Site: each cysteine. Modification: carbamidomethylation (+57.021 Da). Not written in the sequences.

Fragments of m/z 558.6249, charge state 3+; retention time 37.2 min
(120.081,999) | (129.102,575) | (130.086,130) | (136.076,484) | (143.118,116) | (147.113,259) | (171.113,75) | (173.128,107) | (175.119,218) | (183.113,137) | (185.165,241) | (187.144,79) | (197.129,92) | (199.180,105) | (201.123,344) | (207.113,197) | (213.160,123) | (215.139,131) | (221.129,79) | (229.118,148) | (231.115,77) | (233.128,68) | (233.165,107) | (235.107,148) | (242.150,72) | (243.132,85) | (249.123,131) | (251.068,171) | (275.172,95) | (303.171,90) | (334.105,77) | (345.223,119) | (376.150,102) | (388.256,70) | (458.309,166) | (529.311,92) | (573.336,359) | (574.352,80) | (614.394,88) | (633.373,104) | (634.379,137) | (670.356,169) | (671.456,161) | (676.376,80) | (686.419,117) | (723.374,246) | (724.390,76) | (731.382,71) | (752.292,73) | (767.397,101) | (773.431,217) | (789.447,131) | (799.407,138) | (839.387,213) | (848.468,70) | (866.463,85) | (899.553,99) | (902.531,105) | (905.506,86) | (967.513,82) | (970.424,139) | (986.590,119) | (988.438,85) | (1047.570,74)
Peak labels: 175.119 (y1) | 345.223 (y3) | 458.309 (y4) | 573.336 (y5) | 686.419 (y6) | 723.374 (y12 2+) | 229.118 (b2) | 988.438 (b8) | 839.387 (b7-H2O) | 970.424 (b8-H2O) | 201.123 (a2)
Proposed peptide: EVLDREDMIDLLGR, 0.90
Mods: none
Elemental formula: C70H120N20O25S
Calculated monoisotopic mass: 1672.8454 Da
Mass error: +4.4 ppm
Measured neutral mass: 1672.853 Da
Residues whose order the peaks leave open: E1-V2, L3-M8, L12-G13

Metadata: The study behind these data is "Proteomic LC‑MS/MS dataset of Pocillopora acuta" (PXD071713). In terms of species, the sample is from Pocillopora acuta. The sample: material: whole larvae (pool of 10); time: planula larva. The proteins had been digested by trypsin. Peptides were fragmented with HCD and the spectra were recorded on Q Exactive HF.